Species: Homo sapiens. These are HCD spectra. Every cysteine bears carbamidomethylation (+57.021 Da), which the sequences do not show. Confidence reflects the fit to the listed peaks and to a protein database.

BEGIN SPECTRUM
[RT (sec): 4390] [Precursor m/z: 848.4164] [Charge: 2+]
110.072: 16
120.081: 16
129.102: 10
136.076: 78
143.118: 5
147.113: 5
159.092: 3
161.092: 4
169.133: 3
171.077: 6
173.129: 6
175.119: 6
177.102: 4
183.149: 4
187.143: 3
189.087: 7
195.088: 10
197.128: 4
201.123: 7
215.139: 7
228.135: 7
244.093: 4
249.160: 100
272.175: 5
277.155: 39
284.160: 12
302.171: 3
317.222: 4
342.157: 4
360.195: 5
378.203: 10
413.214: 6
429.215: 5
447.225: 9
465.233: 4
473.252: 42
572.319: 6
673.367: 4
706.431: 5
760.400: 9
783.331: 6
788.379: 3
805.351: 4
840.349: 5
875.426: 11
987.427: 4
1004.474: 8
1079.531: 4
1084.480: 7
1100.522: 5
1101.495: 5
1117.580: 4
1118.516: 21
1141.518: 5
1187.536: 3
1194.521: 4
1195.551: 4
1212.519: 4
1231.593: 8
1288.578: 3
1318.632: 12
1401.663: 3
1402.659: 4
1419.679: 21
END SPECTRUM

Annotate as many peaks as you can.
473.252 y4+
572.319 y5+
673.367 y6+
760.400 y7+
875.426 y8+
1004.474 y9+
1118.516 y10+
1231.593 y11+
1318.632 y12+
1419.679 y13+
277.155 b2+
378.203 b3+
465.233 b4+
429.215 y8-H2O++
1101.495 y10-NH3+
1401.663 y13-H2O+
1402.659 y13-NH3+
360.195 b3-H2O+
447.225 b4-H2O+
249.160 a2+
161.092 int TS-CO
171.077 int TS-H2O
173.129 int SL-CO
187.143 int IT-CO
189.087 int TS
195.088 int HG
197.128 int IT-H2O
201.123 int SL
215.139 int IT
228.135 int LN
244.093 int NE
284.160 int ITS-H2O
302.171 int ITS
342.157 int HGF
110.072 imm. H
120.081 imm. F
136.076 imm. Y

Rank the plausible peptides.
* YITSLNEDSTVHGFL (prob. 0.99)

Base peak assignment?
At m/z 249.160 the ion is a2+, which denotes the first 2 residues (YI), charge 1+, minus CO.

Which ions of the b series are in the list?
b2, b3 and b4.

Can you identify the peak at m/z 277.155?
The peak at m/z 277.155 is assigned to b2+, which represents the first 2 residues (YI), charge 1+.